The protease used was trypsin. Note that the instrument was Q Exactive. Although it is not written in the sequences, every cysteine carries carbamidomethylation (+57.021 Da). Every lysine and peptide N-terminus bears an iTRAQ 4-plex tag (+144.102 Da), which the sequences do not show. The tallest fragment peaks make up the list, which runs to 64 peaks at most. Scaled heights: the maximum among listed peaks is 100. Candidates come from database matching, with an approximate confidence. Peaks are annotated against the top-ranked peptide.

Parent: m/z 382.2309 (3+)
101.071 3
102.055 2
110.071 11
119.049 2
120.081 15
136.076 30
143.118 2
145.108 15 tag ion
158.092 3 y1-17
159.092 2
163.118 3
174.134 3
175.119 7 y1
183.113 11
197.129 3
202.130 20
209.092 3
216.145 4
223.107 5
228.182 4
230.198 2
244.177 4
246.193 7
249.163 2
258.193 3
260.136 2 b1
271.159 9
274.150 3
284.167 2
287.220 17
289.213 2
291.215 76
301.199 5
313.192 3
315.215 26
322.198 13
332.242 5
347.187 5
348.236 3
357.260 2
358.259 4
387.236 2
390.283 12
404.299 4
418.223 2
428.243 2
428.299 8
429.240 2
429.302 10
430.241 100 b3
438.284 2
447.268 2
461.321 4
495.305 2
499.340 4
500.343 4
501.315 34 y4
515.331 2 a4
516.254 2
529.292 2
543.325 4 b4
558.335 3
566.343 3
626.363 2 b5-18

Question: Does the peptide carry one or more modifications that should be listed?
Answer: The answer is no.

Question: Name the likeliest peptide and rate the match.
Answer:
1. DGLLTVNLR [0.90]